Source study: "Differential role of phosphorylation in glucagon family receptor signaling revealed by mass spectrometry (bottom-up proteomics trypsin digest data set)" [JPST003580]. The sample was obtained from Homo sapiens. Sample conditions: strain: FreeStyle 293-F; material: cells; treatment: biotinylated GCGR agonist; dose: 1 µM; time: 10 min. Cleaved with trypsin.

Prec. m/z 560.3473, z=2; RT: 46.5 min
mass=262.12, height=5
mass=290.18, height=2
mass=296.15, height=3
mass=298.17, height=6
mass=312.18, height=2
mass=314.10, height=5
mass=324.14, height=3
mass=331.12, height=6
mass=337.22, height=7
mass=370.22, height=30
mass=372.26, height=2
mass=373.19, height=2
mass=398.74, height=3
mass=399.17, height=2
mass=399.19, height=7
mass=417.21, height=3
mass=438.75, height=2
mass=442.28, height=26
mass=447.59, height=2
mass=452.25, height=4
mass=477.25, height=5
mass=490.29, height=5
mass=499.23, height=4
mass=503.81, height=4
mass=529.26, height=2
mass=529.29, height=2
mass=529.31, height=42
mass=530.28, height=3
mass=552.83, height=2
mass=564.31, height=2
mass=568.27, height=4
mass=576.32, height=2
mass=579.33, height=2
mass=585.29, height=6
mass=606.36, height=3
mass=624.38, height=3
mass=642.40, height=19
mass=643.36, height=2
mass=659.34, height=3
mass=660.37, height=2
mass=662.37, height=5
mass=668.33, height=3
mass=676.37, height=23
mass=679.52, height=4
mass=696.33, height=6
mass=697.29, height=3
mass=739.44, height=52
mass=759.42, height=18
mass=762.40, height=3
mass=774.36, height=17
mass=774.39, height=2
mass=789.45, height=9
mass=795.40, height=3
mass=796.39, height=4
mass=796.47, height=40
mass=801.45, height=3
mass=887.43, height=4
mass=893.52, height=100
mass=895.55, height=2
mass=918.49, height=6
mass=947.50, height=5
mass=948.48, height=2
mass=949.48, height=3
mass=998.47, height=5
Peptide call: LIPGPLSPVAR
Match probability: 99%
Modifications: none | Molecular formula: C52H90N14O13 | Calculated mass: 1118.6812 Da | Precursor error: -1.0 ppm | Intensity explained: 59% | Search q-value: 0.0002 | Neutral mass: 1118.680 Da
Ions assigned: 298.17 [int PLS], 370.22 [y7 2+], 398.74 [y8 2+], 438.75 [y9-NH3 2+], 442.28 [y4], 452.25 [int PGPLS], 503.81 [y10 2+], 529.31 [y5], 624.38 [y6-H2O], 642.40 [y6], 739.44 [y7], 796.47 [y8], 893.52 [y9]